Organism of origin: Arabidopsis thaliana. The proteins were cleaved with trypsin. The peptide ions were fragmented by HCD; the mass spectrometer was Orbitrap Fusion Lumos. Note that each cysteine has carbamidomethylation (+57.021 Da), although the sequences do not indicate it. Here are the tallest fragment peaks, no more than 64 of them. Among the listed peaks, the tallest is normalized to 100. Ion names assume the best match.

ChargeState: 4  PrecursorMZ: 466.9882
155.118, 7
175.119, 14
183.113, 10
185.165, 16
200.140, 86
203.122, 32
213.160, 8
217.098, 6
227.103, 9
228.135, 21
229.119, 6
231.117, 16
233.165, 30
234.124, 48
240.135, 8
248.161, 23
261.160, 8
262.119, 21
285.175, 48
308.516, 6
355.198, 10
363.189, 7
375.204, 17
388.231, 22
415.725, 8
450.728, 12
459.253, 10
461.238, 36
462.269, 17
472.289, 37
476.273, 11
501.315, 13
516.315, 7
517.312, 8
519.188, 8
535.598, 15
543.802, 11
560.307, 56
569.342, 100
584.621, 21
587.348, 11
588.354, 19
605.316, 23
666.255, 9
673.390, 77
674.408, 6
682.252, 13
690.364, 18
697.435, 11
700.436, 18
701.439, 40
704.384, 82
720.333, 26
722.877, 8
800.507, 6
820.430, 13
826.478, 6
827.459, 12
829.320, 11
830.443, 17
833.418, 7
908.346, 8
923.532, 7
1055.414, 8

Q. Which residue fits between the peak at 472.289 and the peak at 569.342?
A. Delta = 97.053; match: proline (P) (residue mass 97.053).

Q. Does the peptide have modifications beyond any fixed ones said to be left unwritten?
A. Modifications to report: none.

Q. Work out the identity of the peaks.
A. 175.12 (y1), 472.29 (y4), 569.34 (y5), 285.18 (y5^2), 697.44 (y6), 826.48 (y7), 923.53 (y8), 462.27 (y8^2), 308.52 (y8^3), 543.80 (y9^2), 722.88 (y12^2), 535.60 (y13^3), 584.62 (y14^3), 261.16 (b2), 228.14 (y4-NH3^2), 233.17 (a2), 355.20 (int PEK), 519.19 (int CDKD)

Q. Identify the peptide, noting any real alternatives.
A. LFCDKDYPEKPPTVR
Confidence: 0.99
Likely also present: NFLVGGAEK, charge 2, m/z 467.75; its peaks: 262.12 (b2), 375.20 (b3), 461.24 (y5), 560.31 (y6), 673.39 (y7)